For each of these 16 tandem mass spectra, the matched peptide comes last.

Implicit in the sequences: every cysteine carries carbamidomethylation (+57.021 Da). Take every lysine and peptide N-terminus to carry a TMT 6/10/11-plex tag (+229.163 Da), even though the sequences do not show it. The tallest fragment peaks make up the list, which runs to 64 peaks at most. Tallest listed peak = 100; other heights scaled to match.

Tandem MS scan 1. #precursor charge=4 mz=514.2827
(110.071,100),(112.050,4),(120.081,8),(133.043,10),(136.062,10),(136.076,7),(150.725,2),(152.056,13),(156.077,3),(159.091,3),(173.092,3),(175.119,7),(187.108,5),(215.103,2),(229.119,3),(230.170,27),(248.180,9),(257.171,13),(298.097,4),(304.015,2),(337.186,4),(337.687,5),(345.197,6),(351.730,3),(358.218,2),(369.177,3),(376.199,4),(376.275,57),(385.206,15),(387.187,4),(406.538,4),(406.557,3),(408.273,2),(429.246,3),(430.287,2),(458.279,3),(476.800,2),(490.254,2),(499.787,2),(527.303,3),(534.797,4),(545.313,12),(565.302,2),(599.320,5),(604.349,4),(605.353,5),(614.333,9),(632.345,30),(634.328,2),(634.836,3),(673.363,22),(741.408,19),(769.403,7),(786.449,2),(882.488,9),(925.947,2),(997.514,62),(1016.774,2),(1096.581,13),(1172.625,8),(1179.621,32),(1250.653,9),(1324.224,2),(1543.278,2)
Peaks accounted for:
ion	m/z
y1 +K	376.28
y2++ +H	257.17
y3 +C	673.36
y3++	337.19
y4 +L	786.45
y5++ +A	429.25
y8 +DVT	1172.63
b1 +D	345.20
b2 +I	458.28
b3 +S	545.31
b4 +S	632.35
b5 +H	769.40
b5++	385.21
b6 +L	882.49
b7 +D	997.51
b8 +V	1096.58
b9++ +T	599.32
b10++ +A	634.84
b3-H2O	527.30
b4-H2O	614.33
b5-H2O++	376.20
b7-H2O++	490.25
b9-H2O	1179.62
b10-H2O	1250.65
a2	430.29
a4	604.35
a5	741.41
internal TA	173.09
internal DV-CO	187.11
internal DV	215.10
internal LD	229.12
internal CH	298.10
internal DVTA	387.19
Imm-H	110.07
Imm-C(cam)	133.04
intact tag	230.17
Leading candidate: DISSHLDVTALCHK, probability 99%

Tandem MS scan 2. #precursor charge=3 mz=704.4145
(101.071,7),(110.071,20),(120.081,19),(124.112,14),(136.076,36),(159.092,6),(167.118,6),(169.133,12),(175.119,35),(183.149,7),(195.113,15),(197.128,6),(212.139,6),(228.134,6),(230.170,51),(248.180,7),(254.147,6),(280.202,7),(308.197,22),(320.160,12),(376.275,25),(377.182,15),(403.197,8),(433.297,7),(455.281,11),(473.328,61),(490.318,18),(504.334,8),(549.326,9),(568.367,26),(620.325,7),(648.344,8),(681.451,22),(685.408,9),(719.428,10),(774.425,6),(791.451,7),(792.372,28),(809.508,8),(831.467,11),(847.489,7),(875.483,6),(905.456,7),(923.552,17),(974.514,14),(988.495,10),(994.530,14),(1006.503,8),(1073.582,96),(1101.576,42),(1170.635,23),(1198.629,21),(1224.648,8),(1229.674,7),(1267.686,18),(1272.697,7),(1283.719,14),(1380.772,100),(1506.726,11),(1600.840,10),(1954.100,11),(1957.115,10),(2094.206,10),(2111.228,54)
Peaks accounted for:
ion	m/z
y1 +R	175.12
y4 +AFR	549.33
y6 +IE	791.45
b2 +PQ	455.28
b3 +L	568.37
b4 +L	681.45
b5 +Q	809.51
b6 +N	923.55
y6-NH3	774.43
precursor	2111.23
Imm-Q	101.07
Imm-F	120.08
intact tag	230.17
Leading candidate: PQLLQNINGIIEAFRR, probability 90%

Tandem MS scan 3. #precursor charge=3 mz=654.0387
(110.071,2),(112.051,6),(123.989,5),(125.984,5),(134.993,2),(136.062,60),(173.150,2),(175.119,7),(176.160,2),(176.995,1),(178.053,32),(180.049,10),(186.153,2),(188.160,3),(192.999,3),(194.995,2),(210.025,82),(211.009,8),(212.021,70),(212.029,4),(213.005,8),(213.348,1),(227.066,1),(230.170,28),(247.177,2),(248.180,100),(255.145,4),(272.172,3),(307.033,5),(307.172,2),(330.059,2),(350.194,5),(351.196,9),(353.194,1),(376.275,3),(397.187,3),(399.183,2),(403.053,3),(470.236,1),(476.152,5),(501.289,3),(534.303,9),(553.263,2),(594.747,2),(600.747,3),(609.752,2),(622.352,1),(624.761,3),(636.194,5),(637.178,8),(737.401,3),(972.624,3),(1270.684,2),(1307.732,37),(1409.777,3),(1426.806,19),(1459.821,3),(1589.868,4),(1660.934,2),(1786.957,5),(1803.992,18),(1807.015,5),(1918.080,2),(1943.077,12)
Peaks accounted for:
ion	m/z
y1 +R	175.12
y2 +P	272.17
y4 +YV	534.30
y10	1459.82
b3 +AAE	501.29
b9	1426.81
b10 +Y	1589.87
y2-NH3	255.15
b9-NH3	1409.78
intact tag	230.17
Leading candidate: AAEKRPAEDYVPR, probability 90%

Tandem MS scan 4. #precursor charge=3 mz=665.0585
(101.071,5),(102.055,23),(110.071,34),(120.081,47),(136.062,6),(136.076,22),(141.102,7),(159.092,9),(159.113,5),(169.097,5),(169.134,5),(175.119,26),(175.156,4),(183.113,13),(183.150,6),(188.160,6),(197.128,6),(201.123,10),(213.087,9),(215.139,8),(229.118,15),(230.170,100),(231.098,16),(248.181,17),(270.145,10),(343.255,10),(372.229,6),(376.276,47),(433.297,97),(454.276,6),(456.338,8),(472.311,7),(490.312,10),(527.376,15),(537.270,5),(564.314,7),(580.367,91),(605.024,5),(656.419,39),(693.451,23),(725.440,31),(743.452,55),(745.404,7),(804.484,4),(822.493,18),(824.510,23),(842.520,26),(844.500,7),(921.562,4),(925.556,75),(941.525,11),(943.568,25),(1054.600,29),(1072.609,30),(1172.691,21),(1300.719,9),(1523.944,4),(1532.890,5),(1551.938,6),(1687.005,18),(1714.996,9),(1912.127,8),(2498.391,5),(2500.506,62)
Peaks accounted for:
ion	m/z
y1 +K	376.28
y2 +G	433.30
y3 +F	580.37
y4 +I	693.45
y5 +E	822.49
y6 +V	921.56
b1 +L	343.26
b2 +L	456.34
b3 +A	527.38
b4 +E	656.42
b5 +S	743.45
b6 +V	842.52
b7 +T	943.57
b8 +E	1072.61
b10 +VE	1300.72
y5-H2O	804.48
b5-H2O	725.44
b6-H2O	824.51
b7-H2O	925.56
b8-H2O	1054.60
internal VT-H2O	183.11
internal VT	201.12
internal TE-H2O	213.09
internal EV	229.12
internal TE	231.10
Imm-E	102.06
Imm-F	120.08
intact tag	230.17
Leading candidate: LLAESVTEVEIFGK, probability 99%

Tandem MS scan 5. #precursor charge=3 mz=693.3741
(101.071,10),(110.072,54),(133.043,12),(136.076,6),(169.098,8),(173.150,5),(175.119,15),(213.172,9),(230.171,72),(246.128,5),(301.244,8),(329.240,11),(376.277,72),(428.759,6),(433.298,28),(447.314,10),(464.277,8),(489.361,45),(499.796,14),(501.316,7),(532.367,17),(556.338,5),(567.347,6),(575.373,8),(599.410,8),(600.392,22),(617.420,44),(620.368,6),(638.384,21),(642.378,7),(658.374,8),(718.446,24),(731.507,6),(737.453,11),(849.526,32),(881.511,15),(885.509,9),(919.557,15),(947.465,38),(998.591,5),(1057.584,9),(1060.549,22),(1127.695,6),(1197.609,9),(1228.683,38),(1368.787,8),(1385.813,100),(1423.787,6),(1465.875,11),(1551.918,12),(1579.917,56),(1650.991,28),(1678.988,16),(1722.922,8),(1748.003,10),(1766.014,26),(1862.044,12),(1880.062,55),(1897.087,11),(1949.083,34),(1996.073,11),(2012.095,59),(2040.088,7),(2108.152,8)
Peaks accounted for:
ion	m/z
y1 +K	376.28
y2 +G	433.30
y3 +V	532.37
y4 +W	718.45
y5 +Y	881.51
b5	658.37
b8 +SSD	947.47
b9 +L	1060.55
b10 +H	1197.61
Imm-Q	101.07
Imm-H	110.07
Imm-Y	136.08
intact tag	230.17
Leading candidate: ATQGASSDLHYWVGK, probability 99%

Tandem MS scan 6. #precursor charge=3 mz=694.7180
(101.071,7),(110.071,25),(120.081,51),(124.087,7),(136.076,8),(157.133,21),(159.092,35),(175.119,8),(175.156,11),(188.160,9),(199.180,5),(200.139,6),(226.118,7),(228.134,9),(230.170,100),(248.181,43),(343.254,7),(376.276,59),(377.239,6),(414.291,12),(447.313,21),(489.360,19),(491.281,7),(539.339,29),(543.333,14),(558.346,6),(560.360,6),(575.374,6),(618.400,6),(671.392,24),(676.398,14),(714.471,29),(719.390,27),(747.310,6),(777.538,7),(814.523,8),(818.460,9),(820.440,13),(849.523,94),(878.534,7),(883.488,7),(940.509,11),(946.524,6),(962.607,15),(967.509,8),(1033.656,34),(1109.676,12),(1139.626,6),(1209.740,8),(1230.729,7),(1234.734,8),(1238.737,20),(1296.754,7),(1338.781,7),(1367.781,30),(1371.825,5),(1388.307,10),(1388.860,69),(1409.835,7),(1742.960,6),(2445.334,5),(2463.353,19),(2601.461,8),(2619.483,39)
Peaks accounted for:
ion	m/z
y1 +K	376.28
y2 +I	489.36
y4 +PQ	714.47
b2 +NF	491.28
b4 +LD	719.39
b5 +T	820.44
b6 +F	967.51
Imm-Q	101.07
Imm-F	120.08
Imm-W	159.09
intact tag	230.17
Leading candidate: NFLDTFWTNPQIK, probability 98%

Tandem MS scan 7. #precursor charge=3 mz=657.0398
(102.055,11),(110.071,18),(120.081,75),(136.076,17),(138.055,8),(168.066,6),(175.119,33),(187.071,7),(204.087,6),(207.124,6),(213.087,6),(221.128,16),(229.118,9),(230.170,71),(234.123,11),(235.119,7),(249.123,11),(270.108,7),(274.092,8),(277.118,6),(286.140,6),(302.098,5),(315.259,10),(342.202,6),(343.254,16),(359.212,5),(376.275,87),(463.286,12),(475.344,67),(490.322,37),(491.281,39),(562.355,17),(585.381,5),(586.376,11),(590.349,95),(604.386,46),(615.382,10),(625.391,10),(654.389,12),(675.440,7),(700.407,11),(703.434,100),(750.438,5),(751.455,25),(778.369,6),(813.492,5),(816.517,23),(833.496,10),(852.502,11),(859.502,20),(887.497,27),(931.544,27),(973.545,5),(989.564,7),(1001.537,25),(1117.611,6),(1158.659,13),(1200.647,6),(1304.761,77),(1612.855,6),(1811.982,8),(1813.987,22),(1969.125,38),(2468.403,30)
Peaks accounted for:
ion	m/z
y1 +K	376.28
y2 +V	475.34
y3 +E	604.39
y4 +F	751.46
y5 +T	852.50
b3 +GGF	491.28
b4 +V	590.35
b5 +L	703.43
b6 +L	816.52
b7 +D	931.54
b9 +GE	1117.61
y3-H2O	586.38
b10-H2O	1200.65
a3	463.29
a4	562.36
a5	675.44
internal GE	187.07
internal TF-CO	221.13
internal LD	229.12
internal TF	249.12
internal FE	277.12
internal LDG	286.14
internal DGE	302.10
internal LLD	342.20
Imm-E	102.06
Imm-F	120.08
intact tag	230.17
Leading candidate: GGFVLLDGETFEVK, probability 99%

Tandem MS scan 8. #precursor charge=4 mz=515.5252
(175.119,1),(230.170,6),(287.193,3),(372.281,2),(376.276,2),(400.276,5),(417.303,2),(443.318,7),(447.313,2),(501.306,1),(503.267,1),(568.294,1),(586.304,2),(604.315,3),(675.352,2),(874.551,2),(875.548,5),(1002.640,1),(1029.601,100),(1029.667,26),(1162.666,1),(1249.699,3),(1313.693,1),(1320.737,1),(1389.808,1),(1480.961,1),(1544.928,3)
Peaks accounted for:
ion	m/z
y1 +K	376.28
y2 +A	447.31
y7	1313.69
b3 +DGT	503.27
b4 +T	604.32
b5 +A	675.35
y5-CH4SO	1002.64
y6-CH4SO	1162.67
y7-CH4SO	1249.70
y8-CH4SO	1320.74
b4-H2O	586.30
intact tag	230.17
Leading candidate: DGTTAASCKDM(ox)AK, probability 90%

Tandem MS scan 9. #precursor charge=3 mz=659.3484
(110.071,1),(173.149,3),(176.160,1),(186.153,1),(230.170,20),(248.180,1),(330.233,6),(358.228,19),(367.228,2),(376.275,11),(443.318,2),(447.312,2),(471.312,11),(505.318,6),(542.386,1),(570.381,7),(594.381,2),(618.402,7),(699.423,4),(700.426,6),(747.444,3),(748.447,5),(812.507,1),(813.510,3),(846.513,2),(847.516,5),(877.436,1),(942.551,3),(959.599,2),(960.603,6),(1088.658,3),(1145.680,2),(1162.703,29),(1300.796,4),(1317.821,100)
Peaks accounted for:
ion	m/z
y1 +K	376.28
y2 +A	447.31
y3 +F	594.38
b1 +H	367.23
b6-H2O	877.44
Imm-H	110.07
intact tag	230.17
Leading candidate: HPESNTAGMDIFAK, probability 90%

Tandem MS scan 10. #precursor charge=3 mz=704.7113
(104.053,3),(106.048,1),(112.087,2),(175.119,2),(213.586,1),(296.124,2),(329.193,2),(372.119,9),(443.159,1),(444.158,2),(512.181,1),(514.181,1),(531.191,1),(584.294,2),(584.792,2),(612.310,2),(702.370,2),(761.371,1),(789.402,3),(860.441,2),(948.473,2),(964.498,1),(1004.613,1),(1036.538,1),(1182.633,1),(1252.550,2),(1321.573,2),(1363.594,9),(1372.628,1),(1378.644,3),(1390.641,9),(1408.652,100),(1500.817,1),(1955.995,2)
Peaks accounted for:
ion	m/z
y1 +R	175.12
y3 +PG	329.19
y6 +PGE	612.31
b5	1004.61
b10	1500.82
Imm-R-NH3	112.09
Leading candidate: KSTTQASSHNPGEPGR, probability 90%

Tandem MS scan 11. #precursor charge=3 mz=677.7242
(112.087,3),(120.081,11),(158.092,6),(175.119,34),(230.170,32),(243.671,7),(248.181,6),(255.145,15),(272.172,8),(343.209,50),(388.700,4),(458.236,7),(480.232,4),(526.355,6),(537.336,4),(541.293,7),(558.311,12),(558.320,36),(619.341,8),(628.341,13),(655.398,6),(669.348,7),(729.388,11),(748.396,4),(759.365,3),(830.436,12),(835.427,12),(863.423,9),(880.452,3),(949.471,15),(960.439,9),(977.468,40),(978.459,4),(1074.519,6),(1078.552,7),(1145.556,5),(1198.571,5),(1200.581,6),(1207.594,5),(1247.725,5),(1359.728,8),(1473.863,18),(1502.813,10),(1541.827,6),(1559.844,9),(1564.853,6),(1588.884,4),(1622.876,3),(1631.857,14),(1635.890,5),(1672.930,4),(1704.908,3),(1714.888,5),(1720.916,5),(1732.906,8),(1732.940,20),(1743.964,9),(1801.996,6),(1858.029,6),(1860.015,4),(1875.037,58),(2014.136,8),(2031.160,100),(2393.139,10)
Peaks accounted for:
ion	m/z
y1 +R	175.12
y11	1473.86
y12 +D	1588.88
b3 +NVD	558.31
b8	1359.73
b10 +LS	1559.84
b11 +I	1672.93
b12 +A	1743.96
y1-NH3	158.09
b10-H2O	1541.83
precursor	2031.16
Imm-R-NH3	112.09
intact tag	230.17
Leading candidate: NVDSNNKELSIAIR, probability 90%

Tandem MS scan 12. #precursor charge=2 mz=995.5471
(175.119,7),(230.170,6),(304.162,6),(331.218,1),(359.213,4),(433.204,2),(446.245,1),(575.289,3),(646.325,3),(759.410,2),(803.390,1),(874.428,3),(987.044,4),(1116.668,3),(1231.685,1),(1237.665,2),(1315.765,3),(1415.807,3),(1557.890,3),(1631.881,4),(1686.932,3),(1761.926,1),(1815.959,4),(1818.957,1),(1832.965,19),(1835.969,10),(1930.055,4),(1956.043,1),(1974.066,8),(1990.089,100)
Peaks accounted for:
ion	m/z
y1 +R	175.12
y2 +E	304.16
y3 +E	433.20
y6 +QLE	803.39
y7 +A	874.43
y8 +K	1231.69
y10 +AL	1415.81
y12 +SE	1631.88
b1 +E	359.21
b2 +S	446.25
b3 +E	575.29
b4 +A	646.33
b5 +L	759.41
b6 +K	1116.67
b8 +AQ	1315.77
b10 +LE	1557.89
b11 +E	1686.93
a1	331.22
precursor	1990.09
intact tag	230.17
Leading candidate: ESEALKAQLEEER, probability 99%

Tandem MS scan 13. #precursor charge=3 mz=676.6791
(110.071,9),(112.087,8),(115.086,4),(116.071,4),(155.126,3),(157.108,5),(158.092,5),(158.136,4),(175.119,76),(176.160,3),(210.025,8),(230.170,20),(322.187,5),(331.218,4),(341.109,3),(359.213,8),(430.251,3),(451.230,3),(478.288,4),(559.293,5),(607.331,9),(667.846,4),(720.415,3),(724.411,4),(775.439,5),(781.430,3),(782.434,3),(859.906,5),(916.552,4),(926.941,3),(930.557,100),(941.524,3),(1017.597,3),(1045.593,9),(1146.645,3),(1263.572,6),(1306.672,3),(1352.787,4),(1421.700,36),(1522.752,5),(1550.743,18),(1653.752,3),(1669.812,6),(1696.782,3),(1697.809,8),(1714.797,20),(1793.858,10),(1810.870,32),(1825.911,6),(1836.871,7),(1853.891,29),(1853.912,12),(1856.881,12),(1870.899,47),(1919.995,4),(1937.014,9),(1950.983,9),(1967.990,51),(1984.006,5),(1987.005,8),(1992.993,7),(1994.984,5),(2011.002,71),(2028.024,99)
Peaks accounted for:
ion	m/z
y1 +R	175.12
y2 +R	331.22
y3 +F	478.29
y4 +E	607.33
y11	1669.81
b1 +E	359.21
b2 +A	430.25
b3 +E	559.29
b4 +K	916.55
b5 +E	1045.59
b6 +T	1146.65
b7 +C	1306.67
b8 +D	1421.70
b9 +E	1550.74
b10 +F	1697.81
b11 +R	1853.91
y1-H2O	157.11
y1-NH3	158.09
b11-NH3	1836.87
a5	1017.60
a9	1522.75
a11	1825.91
precursor	2028.02
Imm-R-NH3	112.09
intact tag	230.17
Leading candidate: EAEKETCDEFRR, probability 99%

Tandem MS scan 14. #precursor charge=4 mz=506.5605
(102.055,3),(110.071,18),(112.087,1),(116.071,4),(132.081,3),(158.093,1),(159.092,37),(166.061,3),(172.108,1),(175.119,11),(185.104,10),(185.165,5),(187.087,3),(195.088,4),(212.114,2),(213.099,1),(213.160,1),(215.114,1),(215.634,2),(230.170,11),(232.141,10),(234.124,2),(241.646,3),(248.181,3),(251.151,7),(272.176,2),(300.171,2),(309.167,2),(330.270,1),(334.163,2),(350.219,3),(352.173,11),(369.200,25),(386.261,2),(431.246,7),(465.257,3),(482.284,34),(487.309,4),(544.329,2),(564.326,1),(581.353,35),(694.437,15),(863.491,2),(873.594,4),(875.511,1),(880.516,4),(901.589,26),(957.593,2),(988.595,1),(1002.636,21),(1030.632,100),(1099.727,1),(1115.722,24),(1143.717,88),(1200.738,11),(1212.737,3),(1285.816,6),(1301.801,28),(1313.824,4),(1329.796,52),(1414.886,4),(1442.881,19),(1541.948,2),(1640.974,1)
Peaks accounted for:
ion	m/z
y1 +R	175.12
y2 +G	232.14
y3 +H	369.20
y3++	185.10
y4 +I	482.28
y4++	241.65
y5 +V	581.35
y6 +L	694.44
y7 +W	880.52
b2 +NS	431.25
b3 +L	544.33
b4 +K	901.59
b5 +E	1030.63
b6 +L	1143.72
b7 +W	1329.80
b8 +L	1442.88
b9 +V	1541.95
y1-NH3	158.09
y2-NH3	215.11
y3-NH3	352.17
y4-NH3	465.26
y5-NH3	564.33
y7-NH3	863.49
a4	873.59
a5	1002.64
a6	1115.72
a7	1301.80
a8	1414.89
internal LV-CO	185.17
internal HG	195.09
internal LV	213.16
internal IH	251.15
internal LW-CO	272.18
internal LW	300.17
internal VIH	350.22
internal KE	487.31
Imm-E	102.06
Imm-H	110.07
Imm-R-NH3	112.09
Imm-W	159.09
intact tag	230.17
Leading candidate: NSLKELWLVIHGR, probability 99%

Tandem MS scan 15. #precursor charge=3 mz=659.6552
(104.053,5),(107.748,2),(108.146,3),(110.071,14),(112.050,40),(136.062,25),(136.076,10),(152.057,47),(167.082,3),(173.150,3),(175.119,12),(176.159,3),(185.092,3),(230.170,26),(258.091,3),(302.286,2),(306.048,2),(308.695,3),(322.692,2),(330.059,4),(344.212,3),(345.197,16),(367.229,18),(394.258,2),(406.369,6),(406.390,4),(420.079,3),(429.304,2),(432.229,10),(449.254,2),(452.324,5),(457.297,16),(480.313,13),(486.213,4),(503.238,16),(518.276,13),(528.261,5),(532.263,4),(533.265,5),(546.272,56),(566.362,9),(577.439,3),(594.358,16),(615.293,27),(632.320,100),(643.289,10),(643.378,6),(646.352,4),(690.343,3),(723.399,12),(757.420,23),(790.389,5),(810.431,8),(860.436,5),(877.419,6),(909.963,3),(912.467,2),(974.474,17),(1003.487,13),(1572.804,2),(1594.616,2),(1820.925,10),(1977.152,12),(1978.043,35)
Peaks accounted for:
ion	m/z
y1 +R	175.12
y4 +PCA	503.24
y7 +TSV	790.39
y8 +S	877.42
y9 +P	974.47
b1 +H	367.23
b2 +I	480.31
b3 +Y	643.38
b4 +N	757.42
b6 +MD	1003.49
y4-NH3	486.21
Imm-M	104.05
Imm-H	110.07
Imm-Y	136.08
intact tag	230.17
Leading candidate: HIYNMDPSTSVPCAR, probability 99%

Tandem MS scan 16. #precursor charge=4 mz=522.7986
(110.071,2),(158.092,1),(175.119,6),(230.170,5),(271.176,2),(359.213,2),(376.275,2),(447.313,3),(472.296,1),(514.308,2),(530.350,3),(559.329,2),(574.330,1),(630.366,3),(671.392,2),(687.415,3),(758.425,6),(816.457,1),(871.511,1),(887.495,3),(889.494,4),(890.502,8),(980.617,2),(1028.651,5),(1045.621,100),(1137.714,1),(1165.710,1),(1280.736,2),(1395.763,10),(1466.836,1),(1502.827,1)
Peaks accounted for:
ion	m/z
y1 +K	376.28
y2 +A	447.31
b4	671.39
b5 +K	1028.65
b6 +H	1165.71
b7 +D	1280.74
b8 +D	1395.76
y3-CH4SO	530.35
a6	1137.71
Imm-H	110.07
intact tag	230.17
Leading candidate: VINDKHDDVM(ox)AK, probability 90%

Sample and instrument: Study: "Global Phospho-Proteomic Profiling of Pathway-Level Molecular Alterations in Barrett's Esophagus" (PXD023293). Species sampled: Homo sapiens. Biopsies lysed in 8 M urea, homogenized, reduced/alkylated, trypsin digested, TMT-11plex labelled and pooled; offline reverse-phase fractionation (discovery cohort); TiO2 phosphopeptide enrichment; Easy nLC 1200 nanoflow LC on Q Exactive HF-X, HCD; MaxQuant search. The digest was prepared with trypsin. Instrument for these spectra: Q Exactive HF-X. Multiply charged fragments may be listed at their singly charged m/z, since the data were charge-deconvoluted.